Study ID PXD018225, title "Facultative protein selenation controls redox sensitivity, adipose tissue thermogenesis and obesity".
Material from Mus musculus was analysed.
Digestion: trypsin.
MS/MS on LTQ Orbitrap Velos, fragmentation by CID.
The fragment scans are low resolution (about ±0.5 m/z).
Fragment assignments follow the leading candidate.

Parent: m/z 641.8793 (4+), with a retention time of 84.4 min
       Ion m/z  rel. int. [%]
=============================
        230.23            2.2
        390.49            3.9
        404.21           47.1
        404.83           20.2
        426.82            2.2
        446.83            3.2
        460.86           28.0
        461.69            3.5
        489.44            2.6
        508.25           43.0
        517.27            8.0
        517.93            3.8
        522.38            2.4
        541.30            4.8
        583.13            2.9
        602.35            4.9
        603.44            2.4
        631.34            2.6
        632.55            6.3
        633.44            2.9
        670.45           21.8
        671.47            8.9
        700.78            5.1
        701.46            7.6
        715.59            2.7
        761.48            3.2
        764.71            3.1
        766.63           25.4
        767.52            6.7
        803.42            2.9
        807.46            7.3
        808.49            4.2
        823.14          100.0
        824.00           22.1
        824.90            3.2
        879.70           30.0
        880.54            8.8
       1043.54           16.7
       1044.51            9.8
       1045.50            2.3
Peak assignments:
y5 631.34
y8 +PSC[Nethylmaleimide] 1043.54
y8++ 522.38
y10++ +MK[TMT6plex] 766.63
y11++ +I 823.14
y12++ +I 879.70
b3 +[TMT6plex]-IVV 541.30
b4 +E 670.45
b5 +H 807.46
b6++ +I 460.86
b8++ +IM 583.13
b9++ +K[TMT6plex] 761.48
b9+++ 508.25
b5++ or y3-NH3 404.21
b4 isotope 671.47
b5 isotope 808.49
y8 isotope 1044.51
Likeliest peptide: [TMT6plex]-IVVEHIIMK[TMT6plex]PSC[Nethylmaleimide]PLFVR [0.99]
Elemental formula: C114[13C]8H200N26[15N]2O27S2 | Theoretical neutral mass: 2563.4788 Da | Bonds covered: 8 of 16 | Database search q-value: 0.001 | Organism: Mus musculus | Precursor neutral mass: 2563.488 Da | Residues the ladder does not order: I1-V3, P10-C12, P13-R17